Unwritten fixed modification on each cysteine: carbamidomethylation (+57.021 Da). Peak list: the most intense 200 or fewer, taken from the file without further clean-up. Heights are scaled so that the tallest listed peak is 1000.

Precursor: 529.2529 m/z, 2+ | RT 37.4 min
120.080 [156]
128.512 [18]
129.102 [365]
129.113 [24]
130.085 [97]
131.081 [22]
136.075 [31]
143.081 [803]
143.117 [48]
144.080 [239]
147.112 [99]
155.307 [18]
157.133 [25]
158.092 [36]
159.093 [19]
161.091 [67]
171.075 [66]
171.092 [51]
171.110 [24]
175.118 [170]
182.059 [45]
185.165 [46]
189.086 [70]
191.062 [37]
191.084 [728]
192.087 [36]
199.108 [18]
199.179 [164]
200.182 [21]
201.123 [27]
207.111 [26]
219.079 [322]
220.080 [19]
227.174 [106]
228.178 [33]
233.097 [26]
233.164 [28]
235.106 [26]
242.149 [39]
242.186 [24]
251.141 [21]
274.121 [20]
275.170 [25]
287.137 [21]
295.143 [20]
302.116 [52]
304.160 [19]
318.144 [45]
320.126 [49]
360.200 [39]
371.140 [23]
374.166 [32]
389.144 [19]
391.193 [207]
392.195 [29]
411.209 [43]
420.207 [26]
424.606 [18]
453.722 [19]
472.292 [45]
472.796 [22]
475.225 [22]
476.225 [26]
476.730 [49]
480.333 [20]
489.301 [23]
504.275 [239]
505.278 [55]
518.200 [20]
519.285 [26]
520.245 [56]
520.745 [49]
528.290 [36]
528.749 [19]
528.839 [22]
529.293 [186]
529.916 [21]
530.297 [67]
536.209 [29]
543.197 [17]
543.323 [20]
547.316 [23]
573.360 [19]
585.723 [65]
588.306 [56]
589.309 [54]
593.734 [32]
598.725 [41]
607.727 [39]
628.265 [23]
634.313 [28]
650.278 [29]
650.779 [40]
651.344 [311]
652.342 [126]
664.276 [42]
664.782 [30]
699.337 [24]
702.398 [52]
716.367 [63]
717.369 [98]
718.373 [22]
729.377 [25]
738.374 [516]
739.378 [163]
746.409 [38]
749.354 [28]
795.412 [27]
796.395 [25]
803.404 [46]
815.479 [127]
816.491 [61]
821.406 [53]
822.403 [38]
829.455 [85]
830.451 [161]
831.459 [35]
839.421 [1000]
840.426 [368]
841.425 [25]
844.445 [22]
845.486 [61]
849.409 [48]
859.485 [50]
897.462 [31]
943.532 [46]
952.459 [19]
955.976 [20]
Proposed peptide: SMTSFLSER
Estimated confidence: 99%
Chemical formula: C44H72N12O16S; Theoretical neutral mass: 1056.4910 Da; Share of listed intensity explained: 52%; Bond coverage: 7 of 8; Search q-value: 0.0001; Observed mass: 1056.491 Da; Stretches of unproven order: S1-M2
Ions assigned: 839.42: y7, 191.08: a2, 738.37: y6, 840.43: y7 isotope, 219.08: b2, 651.34: y5, 504.28: y4, 391.19: y3, 175.12: y1, 739.38: y6 isotope, 120.08: imm(F), 652.34: y5 isotope, 189.09: int TS, 161.09: int TS-CO, 171.08: int TS-H2O, 520.25: prec-H2O++, 505.28: y4 isotope, 821.41: y7-H2O, 302.12: b3-H2O, 520.75: prec-H2O++ isotope, 476.73: y8-H2O++, 320.13: b3, 411.21: y7-H2O++, 822.40: y7-H2O isotope, 192.09: a2 isotope, 158.09: y1-NH3, 374.17: y3-NH3, 536.21: b5-H2O, 392.20: y3 isotope, 634.31: y5-NH3, 201.12: int LS, 207.11: int SF-CO, 235.11: int SF, 841.43: y7 2nd isotope, 129.11: imm(R), 287.14: y2-NH3, 389.14: b4-H2O, 304.16: y2, 220.08: b2 isotope, 952.46: y8-H2O

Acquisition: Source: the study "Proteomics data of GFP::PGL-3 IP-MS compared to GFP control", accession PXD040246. The material is from Caenorhabditis elegans. Sample conditions: material: embryos; treatment: heat stress (26 °C); extract: GFP-Trap immunoprecipitation. Digestion was done with trypsin. Mass spectrometer Orbitrap Exploris 480, fragmentation HCD.